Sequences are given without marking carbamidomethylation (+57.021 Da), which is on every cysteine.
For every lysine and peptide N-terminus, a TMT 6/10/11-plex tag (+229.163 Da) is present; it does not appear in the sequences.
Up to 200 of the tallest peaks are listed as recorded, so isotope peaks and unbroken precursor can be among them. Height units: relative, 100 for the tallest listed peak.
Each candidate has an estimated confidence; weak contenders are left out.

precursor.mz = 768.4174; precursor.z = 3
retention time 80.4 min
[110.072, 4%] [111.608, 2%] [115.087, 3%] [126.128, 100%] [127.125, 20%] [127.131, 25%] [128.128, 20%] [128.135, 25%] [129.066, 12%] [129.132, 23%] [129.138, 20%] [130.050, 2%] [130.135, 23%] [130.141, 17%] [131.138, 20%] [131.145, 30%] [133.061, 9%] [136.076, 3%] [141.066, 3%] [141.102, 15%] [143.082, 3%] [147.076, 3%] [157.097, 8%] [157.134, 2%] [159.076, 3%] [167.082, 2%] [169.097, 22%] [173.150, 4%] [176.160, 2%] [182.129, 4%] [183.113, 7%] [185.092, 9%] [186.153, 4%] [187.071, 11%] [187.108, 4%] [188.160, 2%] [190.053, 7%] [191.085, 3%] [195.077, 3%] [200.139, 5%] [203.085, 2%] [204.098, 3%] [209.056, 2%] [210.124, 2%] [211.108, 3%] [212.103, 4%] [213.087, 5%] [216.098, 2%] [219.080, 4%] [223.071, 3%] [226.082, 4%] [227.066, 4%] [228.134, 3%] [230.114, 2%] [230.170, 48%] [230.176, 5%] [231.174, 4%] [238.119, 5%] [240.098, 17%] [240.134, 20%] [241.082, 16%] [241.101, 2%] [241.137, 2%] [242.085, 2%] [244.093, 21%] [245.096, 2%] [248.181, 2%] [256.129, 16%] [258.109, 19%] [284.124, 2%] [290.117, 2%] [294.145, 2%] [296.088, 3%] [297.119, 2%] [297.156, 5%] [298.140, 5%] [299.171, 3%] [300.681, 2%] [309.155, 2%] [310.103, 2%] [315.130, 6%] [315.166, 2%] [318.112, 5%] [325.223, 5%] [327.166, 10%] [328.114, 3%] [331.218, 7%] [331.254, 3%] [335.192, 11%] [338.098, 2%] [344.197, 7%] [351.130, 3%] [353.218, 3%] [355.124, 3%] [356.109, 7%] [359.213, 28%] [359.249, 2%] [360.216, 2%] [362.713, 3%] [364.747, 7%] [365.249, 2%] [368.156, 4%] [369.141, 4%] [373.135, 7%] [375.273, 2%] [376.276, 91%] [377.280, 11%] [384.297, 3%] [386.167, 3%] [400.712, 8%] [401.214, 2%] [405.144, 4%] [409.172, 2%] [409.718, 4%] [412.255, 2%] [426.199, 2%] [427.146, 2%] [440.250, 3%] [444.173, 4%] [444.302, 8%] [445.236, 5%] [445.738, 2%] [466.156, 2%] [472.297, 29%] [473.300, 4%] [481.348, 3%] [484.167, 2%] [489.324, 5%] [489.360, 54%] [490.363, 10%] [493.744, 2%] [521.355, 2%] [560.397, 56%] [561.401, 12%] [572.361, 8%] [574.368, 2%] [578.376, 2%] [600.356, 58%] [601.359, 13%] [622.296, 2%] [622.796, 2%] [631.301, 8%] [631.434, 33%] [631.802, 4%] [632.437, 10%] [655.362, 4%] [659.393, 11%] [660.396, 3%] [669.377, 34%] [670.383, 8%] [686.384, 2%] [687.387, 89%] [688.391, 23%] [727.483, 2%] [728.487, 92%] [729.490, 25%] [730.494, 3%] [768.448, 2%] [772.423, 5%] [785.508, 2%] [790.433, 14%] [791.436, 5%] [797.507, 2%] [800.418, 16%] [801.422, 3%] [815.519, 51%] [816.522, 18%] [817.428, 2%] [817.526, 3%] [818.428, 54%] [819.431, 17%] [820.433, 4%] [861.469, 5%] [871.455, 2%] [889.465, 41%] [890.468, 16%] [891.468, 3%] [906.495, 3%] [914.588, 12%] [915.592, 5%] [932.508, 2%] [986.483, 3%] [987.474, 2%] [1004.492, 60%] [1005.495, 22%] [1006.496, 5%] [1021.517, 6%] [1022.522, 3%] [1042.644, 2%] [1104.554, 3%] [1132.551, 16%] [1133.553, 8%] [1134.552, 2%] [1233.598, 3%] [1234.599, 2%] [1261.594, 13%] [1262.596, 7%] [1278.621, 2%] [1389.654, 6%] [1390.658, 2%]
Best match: ELQSMADQEQVSPAAIK (99%)
Chemical formula: C93[13C]8H169N23[15N]2O33S | Cleavages seen: 16 of 16 | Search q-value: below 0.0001 | Taxon: Homo sapiens
Peaks accounted for: internal AA-CO at 115.087 | reporter at 126.128 | reporter at 127.125 | reporter at 127.131 | reporter at 128.128 | reporter at 128.135 | reporter at 129.132 | reporter at 129.138 | reporter at 130.135 | reporter at 130.141 | reporter at 131.138 | reporter at 131.145 | internal PA-CO at 141.102 | internal AA at 143.082 | internal SP-CO at 157.097 | internal AD-CO at 159.076 | internal SP-H2O at 167.082 | internal PA at 169.097 | internal SP at 185.092 | internal AD at 187.071 | internal VS at 187.108 | internal SM-CO at 191.085 | internal QV-CO at 200.139 | internal MA at 203.085 | internal QS at 216.098 | internal SM at 219.080 | internal QV at 228.134 | internal QE-CO at 230.114 | cleaved tag at 230.170 | cleaved tag iso1 at 231.174 | internal SPA-H2O at 238.119 | internal QE-H2O at 240.098 | internal PAA at 240.134 | internal QE-H2O iso1 at 241.101 | internal PAA iso1 at 241.137 | internal DQ at 244.093 | internal DQ iso1 at 245.096 | internal SPA at 256.129 | internal QE at 258.109 | internal SMA at 290.117 | internal QVS-H2O at 297.156 | internal ADQ at 315.130 | internal QVS at 315.166 | internal MAD at 318.112 | internal SPAA at 327.166 | a(1) at 331.218 | internal PAAI at 353.218 | internal DQE-H2O at 355.124 | b(1) at 359.213 | y(1)-NH3 at 359.249 | b(1) iso1 at 360.216 | y(5)++ at 364.747 | y(5)++ iso1 at 365.249 | internal QEQ-H2O at 368.156 | internal DQE at 373.135 | y(1) at 376.276 | y(1) iso1 at 377.280 | internal QEQ at 386.167 | internal SMAD at 405.144 | internal ADQE at 444.173 | a(2) at 444.302 | b(2) at 472.297 | b(2) iso1 at 473.300 | y(2) at 489.360 | y(2) iso1 at 490.363 | y(3) at 560.397 | y(3) iso1 at 561.401 | a(3) at 572.361 | b(3) at 600.356 | b(3) iso1 at 601.359 | y(4) at 631.434 | y(4) iso1 at 632.437 | a(4) at 659.393 | a(4) iso1 at 660.396 | b(4)-H2O at 669.377 | b(4)-H2O iso1 at 670.383 | b(4) at 687.387 | b(4) iso1 at 688.391 | y(5) at 728.487 | y(5) iso1 at 729.490 | y(5) iso2 at 730.494 | a(5) at 790.433 | a(5) iso1 at 791.436 | y(6)-H2O at 797.507 | b(5)-H2O at 800.418 | b(5)-H2O iso1 at 801.422 | y(6) at 815.519 | y(6) iso1 at 816.522 | y(6) iso2 at 817.526 | b(5) at 818.428 | b(5) iso1 at 819.431 | b(5) iso2 at 820.433 | a(6) at 861.469 | b(6)-H2O at 871.455 | b(6) at 889.465 | b(6) iso1 at 890.468 | b(6) iso2 at 891.468 | y(7) at 914.588 | y(7) iso1 at 915.592 | b(7)-H2O at 986.483 | b(7)-NH3 at 987.474 | b(7) at 1004.492 | b(7) iso1 at 1005.495 | b(7) iso2 at 1006.496 | y(8) at 1042.644 | a(8) at 1104.554 | b(8) at 1132.551 | b(8) iso1 at 1133.553 | b(8) iso2 at 1134.552 | a(9) at 1233.598 | a(9) iso1 at 1234.599 | b(9) at 1261.594 | b(9) iso1 at 1262.596 | b(10) at 1389.654 | b(10) iso1 at 1390.658

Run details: The material is from Homo sapiens. Conditions of this sample: run type: fraction series; material: cells; fraction: 3. The proteins were cleaved with trypsin. Fragmentation by HCD; spectra measured on Q Exactive HF.